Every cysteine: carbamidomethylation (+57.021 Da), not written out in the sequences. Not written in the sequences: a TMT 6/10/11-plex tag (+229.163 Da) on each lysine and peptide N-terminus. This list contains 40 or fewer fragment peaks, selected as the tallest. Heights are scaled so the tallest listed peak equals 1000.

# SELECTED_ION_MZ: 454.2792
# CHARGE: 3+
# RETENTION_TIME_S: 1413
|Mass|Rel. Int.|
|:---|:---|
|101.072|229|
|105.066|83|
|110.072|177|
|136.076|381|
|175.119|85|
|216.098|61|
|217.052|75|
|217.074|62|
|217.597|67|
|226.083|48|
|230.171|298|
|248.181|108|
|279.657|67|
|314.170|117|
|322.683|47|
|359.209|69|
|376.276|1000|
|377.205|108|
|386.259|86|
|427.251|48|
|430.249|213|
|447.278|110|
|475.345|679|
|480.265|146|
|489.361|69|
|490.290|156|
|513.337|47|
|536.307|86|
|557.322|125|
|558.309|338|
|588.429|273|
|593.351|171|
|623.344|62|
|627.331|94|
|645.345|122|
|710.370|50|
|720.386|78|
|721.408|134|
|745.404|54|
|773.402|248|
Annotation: 101.072 imm Q, 216.098 int(QS), 230.171 tag ion, 376.276 y1, 430.249 b2, 475.345 y2, 558.309 b3, 588.429 y3, 627.331 b4-H2O, 645.345 b4, 745.404 a5, 773.402 b5
Best match: EAQSQLVK
Confidence in the match: 99%
Modified residues: only the fixed ones; Error: +2.2 ppm; Explained intensity: 56%; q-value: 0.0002; Species: Rattus norvegicus; Residues the ladder does not order: E1-A2

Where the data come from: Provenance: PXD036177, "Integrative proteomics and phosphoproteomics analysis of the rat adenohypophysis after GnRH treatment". Sample: Rattus norvegicus. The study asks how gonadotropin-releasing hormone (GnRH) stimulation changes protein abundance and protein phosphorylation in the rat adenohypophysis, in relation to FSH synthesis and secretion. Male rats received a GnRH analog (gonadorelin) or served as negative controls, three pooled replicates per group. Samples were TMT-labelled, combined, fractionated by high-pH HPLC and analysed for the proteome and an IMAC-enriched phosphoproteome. Experimental condition: material: adenohypophysis; multiplexed conditions: negative control and GnRH (gonadorelin) treated. Cleaved with trypsin. Peptides were fragmented with HCD and the spectra were recorded on Q Exactive HF.